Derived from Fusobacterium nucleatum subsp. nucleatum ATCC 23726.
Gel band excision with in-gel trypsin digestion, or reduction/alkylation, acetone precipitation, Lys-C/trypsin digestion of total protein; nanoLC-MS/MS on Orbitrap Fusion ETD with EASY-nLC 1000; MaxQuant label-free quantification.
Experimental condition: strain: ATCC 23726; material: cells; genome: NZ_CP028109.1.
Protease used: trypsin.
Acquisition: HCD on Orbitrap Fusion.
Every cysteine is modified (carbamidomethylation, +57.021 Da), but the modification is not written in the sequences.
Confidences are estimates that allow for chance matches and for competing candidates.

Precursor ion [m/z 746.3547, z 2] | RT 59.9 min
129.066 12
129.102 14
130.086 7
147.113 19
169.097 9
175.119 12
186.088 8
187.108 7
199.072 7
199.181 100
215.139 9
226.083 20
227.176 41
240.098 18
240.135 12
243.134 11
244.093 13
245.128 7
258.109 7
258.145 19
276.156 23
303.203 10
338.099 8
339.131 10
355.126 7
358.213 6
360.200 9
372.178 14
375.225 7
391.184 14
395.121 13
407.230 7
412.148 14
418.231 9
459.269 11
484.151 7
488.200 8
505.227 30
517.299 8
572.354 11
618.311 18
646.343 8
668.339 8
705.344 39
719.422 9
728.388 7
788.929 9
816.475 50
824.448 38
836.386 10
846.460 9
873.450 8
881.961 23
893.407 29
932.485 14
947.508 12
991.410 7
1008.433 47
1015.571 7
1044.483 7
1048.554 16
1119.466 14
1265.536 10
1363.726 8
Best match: LIEQN(+0.98)GMSLNDEK
Confidence: 99%
Modified residues: deamidation on N5; Chemical formula: C61H102N16O25S; Monoisotopic mass: 1490.6923 Da; Intensity explained: 52%; Cleavages seen: 10 of 12; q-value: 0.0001; Protein: Tyrosine--tRNA ligase (tyrS, Q8RH57); Species: Fusobacterium nucleatum; Order not shown by the fragments: E3-Q4
Ions assigned: 147.113 y1; 276.156 y2; 391.184 y3; 505.227 y4; 618.311 y5; 705.344 y6; 836.386 y7; 893.407 y8; 1008.433 y9; 1265.536 y11; 227.176 b2; 129.102 y1-H2O; 130.086 y1-NH3; 258.145 y2-H2O; 488.200 y4-NH3; 991.410 y9-NH3; 1119.466 y10-NH3; 199.181 a2; 215.139 internal IE-CO; 240.098 internal EQ-H2O; 243.134 internal IE; 244.093 internal QN(+0.98); 258.109 internal EQ